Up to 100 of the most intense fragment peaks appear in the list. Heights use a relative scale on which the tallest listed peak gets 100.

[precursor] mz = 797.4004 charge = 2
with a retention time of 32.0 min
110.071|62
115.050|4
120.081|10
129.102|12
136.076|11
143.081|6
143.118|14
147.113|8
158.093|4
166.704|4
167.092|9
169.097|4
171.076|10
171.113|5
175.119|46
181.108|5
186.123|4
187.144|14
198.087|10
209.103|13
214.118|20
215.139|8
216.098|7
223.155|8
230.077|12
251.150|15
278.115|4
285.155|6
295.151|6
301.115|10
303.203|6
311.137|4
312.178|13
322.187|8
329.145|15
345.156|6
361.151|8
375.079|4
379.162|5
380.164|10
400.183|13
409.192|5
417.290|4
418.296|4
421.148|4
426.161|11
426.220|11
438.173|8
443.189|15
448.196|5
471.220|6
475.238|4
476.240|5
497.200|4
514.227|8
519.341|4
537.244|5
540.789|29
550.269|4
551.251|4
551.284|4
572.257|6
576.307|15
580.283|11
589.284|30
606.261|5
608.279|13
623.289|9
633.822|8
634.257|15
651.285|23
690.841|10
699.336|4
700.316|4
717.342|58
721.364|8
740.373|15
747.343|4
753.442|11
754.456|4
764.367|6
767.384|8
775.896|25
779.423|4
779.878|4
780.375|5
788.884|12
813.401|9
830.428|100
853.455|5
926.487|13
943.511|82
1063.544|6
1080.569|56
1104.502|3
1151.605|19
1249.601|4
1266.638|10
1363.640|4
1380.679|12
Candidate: [Carbamyl]-AVNDAHLLQYNHR
Reliability: 99%
Other contenders: none
Modified residues: carbamylation on the N-terminus
Calculated mass: 1592.7808 Da
Error: +3.4 ppm
Intensity explained: 73%
Backbone bonds with an ion: 12 of 12
Neutral mass: 1592.786 Da
Stretches of unproven order: none
Identified fragments: imm. H (110.071), b1 (115.050), imm. Y (136.076), y1-NH3 (158.093), y1 (175.119), internal-AH-CO (181.108), a2 (186.123), internal-AH (209.103), b2 (214.118), internal-HL-CO (223.155), internal-ND (230.077), internal-HL (251.150), internal-YN (278.115), y2-NH3 (295.151), internal-NDA (301.115), b3-NH3 (311.137), y2 (312.178), internal-AHL (322.187), internal-VND (329.145), internal-VNDA (400.183), y3-NH3 (409.192), b4-NH3 (426.161), y3 (426.220), internal-NDAH (438.173), b4 (443.189), b5-NH3 (497.200), b5 (514.227), y8 2+ (540.789), y4-NH3 (572.257), y9 2+ (576.307), y4 (589.284), a6 (623.289), y10 2+ (633.822), b6-NH3 (634.257), b6 (651.285), y11 2+ (690.841), y5-NH3 (700.316), y5 (717.342), y12 2+ (740.373), b7-NH3 (747.343), b7 (764.367), prec-NH3 2+ (788.884), y6-NH3 (813.401), y6 (830.428), y7-NH3 (926.487), y7 (943.511), y8-NH3 (1063.544), y8 (1080.569), y9 (1151.605), y10-NH3 (1249.601), y10 (1266.638), y11-NH3 (1363.640), y11 (1380.679)

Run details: The sample comes from Homo sapiens. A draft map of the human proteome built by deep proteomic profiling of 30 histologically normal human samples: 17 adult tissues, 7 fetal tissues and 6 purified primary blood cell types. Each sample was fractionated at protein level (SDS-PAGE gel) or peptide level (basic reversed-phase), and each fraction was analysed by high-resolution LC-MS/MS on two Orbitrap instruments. Experimental condition: clinical group: histologically normal; time: adult; material: lung; extract: basic reversed-phase peptide fractionation; method: basic reversed-phase fractionation, LTQ Orbitrap Velos; fraction: 05. Tandem mass spectra were obtained by HCD.